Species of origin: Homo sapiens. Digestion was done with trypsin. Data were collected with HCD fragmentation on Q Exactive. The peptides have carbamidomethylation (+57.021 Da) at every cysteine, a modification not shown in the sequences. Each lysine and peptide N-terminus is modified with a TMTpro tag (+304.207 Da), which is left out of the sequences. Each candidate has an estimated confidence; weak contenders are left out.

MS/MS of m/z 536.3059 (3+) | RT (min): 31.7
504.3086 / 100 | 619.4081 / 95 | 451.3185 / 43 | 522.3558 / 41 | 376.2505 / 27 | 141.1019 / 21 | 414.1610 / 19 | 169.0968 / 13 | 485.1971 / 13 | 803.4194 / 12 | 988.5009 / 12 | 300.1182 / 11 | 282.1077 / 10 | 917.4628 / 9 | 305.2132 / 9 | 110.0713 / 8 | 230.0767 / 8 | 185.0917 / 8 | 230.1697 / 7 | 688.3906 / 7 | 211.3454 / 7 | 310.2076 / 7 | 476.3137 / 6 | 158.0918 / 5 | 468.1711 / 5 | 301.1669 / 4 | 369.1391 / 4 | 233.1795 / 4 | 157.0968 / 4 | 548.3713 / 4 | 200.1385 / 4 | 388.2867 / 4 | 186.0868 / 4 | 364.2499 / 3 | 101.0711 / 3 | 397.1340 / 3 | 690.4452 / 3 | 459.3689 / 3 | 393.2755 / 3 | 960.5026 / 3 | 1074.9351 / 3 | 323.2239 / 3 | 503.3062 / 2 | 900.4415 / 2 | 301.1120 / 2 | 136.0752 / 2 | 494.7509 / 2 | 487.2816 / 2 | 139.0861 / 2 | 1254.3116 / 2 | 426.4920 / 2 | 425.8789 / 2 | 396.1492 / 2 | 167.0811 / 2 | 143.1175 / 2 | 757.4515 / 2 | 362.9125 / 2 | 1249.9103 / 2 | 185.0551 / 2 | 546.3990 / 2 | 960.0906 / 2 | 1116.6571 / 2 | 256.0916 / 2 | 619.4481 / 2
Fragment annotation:
451.32  y1
522.36  y2
619.41  y3
310.21  y3++
690.45  y4
376.25  b1
504.31  b2
688.39  b4
803.42  b5
917.46  b6
988.50  b7
487.28  b2-NH3
900.44  b6-NH3
476.31  a2
960.50  a7
141.10  internal AP-CO
157.10  internal PS-CO
158.09  internal NA-CO
167.08  internal PS-H2O
169.10  internal AP
185.09  internal PS
186.09  internal NA
230.08  internal DN
282.11  internal PSD-H2O
300.12  internal PSD
301.11  internal DNA
414.16  internal PSDN
485.20  internal PSDNA
101.07  Imm-Q
305.21  cleaved tag
Sequence: AQPSDNAPAK
Certainty: 0.99
Modifications: only the fixed ones
Explained intensity: 83%
Cleavages seen: 8 of 9
Source protein: Myc box-dependent-interacting protein 1 (BIN1, O00499)
Taxon: Homo sapiens
Stretches of unproven order: P3-S4